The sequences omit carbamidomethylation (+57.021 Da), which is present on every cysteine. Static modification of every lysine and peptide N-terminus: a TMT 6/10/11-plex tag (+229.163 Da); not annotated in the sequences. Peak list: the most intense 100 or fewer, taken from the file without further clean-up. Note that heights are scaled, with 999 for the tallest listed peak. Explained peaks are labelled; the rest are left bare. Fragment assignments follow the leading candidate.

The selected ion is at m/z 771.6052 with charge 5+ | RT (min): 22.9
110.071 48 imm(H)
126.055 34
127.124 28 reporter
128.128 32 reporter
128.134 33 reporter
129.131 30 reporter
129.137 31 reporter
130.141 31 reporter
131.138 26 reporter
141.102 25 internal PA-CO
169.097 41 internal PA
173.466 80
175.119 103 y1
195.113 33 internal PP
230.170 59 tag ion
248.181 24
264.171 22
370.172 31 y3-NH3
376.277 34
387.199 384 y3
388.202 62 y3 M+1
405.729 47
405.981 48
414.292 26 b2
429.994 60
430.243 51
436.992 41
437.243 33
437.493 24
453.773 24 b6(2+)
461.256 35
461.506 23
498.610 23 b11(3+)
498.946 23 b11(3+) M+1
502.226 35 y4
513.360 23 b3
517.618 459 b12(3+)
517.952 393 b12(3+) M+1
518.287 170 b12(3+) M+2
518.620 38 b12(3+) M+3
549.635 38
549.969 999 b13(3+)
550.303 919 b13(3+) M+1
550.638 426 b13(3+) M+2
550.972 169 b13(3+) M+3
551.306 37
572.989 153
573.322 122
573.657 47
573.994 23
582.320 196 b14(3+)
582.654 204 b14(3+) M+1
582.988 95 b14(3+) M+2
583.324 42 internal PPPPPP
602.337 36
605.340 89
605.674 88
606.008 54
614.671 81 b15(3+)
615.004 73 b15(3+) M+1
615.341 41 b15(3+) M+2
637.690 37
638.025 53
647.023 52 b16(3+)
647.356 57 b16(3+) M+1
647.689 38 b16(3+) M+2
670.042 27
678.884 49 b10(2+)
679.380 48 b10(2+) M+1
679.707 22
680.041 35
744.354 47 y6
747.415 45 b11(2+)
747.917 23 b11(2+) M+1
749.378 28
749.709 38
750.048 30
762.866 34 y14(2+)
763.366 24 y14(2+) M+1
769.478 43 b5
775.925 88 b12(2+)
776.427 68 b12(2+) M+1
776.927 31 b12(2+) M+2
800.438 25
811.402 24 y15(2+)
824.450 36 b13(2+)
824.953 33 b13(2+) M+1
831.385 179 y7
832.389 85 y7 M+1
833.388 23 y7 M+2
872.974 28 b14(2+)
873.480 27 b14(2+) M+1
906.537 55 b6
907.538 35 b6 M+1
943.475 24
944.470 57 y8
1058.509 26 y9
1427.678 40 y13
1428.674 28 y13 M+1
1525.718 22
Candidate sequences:
1. ALVQQHPPQQHGPPPPPPPPPPASNNLSELDPDR picked at isotope +3 | very strong, 99%
Mods: only the fixed ones | Share of listed intensity explained: 81% | Cleavages seen: 21 of 33 | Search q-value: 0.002

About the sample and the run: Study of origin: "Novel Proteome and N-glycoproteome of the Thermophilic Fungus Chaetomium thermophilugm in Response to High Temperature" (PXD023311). Species sampled: Thermochaetoides thermophila. Sample conditions: strain: CGMCC 3.17990; material: mycelium; medium: CCM medium; time: 3 days growth; temperature: 30, 50 and 55 °C mixed in one TMT set; fraction: 1. Protease used: trypsin. Instrument: Q Exactive Plus, HCD.